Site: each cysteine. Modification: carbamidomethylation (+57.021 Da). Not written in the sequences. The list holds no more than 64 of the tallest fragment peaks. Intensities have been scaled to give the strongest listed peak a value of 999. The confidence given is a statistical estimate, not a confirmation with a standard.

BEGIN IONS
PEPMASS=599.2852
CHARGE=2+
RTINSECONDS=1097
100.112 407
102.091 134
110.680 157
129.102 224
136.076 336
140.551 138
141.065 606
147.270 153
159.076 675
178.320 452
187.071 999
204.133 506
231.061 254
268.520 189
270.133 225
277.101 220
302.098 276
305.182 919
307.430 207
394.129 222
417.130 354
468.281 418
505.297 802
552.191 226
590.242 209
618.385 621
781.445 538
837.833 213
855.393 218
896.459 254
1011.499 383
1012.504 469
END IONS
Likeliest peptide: ADDDYLTVTGK (prob. 0.99)
Modifications: none
Elemental formula: C51H80N12O21
Error: -0.2 ppm
Matched intensity: 61%
Bond coverage: 7 of 10
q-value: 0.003
From protein: DNA replication licensing factor mcm4-B (mcm4-b, P30664)
Protein positions: 848-858
Observed mass: 1196.556 Da
Order not shown by the fragments: A1-D2, T7-V8, G10-K11
Peak labels: 129.102 y1-H2O; 136.076 Y immonium; 159.076 a2; 187.071 b2; 204.133 y2; 231.061 internal DD; 302.098 b3; 305.182 y3; 417.130 b4; 505.297 y5; 618.385 y6; 781.445 y7; 1011.499 y9; 1012.504 y9 isotope

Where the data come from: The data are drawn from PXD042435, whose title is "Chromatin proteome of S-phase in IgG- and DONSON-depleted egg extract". Taxonomy: Xenopus laevis. Sample conditions: material: egg extract replicating chromatin; fraction: band 06. The peptides come from proteins digested with trypsin. MS used: Orbitrap Fusion Lumos.